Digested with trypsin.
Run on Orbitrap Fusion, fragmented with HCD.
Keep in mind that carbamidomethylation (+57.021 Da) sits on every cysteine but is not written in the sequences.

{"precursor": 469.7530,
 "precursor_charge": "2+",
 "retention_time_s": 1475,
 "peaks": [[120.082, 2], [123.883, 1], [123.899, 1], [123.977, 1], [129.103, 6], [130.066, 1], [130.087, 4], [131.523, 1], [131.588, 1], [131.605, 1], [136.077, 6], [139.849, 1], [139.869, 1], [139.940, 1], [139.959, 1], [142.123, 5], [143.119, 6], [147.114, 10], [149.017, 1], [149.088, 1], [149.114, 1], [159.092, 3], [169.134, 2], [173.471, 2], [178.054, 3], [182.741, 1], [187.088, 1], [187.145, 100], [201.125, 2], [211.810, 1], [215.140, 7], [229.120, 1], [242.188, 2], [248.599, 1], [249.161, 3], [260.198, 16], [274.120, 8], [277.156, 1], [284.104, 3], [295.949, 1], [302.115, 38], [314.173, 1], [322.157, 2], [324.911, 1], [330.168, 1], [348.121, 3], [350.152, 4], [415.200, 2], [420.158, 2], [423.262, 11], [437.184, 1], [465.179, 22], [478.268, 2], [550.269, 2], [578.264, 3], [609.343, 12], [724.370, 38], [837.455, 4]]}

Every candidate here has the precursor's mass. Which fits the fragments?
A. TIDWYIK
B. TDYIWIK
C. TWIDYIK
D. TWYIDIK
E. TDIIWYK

A. Looking at matched b and y ions, we get 8 for A, 3 for B, 4 for C, 3 for D and 4 for E.

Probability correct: 99%
Fragment matches:
129.10 y1-H2O
130.09 y1-NH3
136.08 immonium Y
147.11 y1
159.09 immonium W
187.15 a2
201.13 ID-CO internal
215.14 b2
229.12 ID internal
242.19 y2-H2O
249.16 YI-CO internal
260.20 y2
274.12 DW-CO internal
277.16 YI internal
302.12 DW internal
322.16 WY-CO internal
330.17 b3
350.15 WY internal
415.20 IDW internal
423.26 y3
465.18 DWY internal
578.26 IDWY internal
609.34 y4
724.37 y5
837.46 y6